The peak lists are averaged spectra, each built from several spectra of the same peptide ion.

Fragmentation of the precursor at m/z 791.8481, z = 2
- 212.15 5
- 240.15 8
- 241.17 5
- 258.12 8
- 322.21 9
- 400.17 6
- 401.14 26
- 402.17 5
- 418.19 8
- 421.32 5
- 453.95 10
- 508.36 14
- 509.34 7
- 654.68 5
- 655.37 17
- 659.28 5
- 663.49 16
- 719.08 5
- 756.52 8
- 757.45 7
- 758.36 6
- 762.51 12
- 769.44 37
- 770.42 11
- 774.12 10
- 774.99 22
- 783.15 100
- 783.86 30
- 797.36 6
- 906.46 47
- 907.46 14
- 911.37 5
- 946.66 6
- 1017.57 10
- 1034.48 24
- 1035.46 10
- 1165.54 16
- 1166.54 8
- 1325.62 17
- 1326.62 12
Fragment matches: 322.21 (y2+ +FR) | 421.32 (y3+ +V) | 508.36 (y4+ +S) | 655.37 (y5+ +F) | 769.44 (y6+ +N) | 906.46 (y7+ +H) | 453.95 (y7++) | 1034.48 (y8+ +Q) | 1165.54 (y9+ +M) | 1325.62 (y10+ +C(cam)) | 663.49 (y10++) | 258.12 (b2+ +QE) | 418.19 (b3+ +C(cam)) | 1017.57 (y8-NH3+) | 240.15 (b2-H2O+) | 400.17 (b3-H2O+) | 401.14 (b3-NH3+) | 659.28 (b5-H2O+) | 797.36 (b6-NH3+) | 911.37 (b7-NH3+) | 783.15 (precursor-H2O++) | 402.17 (b3-NH3+ 13C) | 770.42 (y6+ 13C) | 907.46 (y7+ 13C) | 1035.46 (y8+ 13C) | 1166.54 (y9+ 13C) | 1326.62 (y10+ 13C)
Peptide: QEC(cam)MQHNFSVFR
Estimated probability: 99%
Elemental formula: C67H99N21O20S2
Matched intensity: 78%
Bonds covered: 9 of 11
Source protein: Succinate dehydrogenase flavoprotein subunit (sdhA, P0AC41)
Stretches of unproven order: Q1-E2, F11-R12

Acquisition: Origin (species): Escherichia coli. These are HCD spectra. MS2 resolution: low (0.5 m/z tolerance).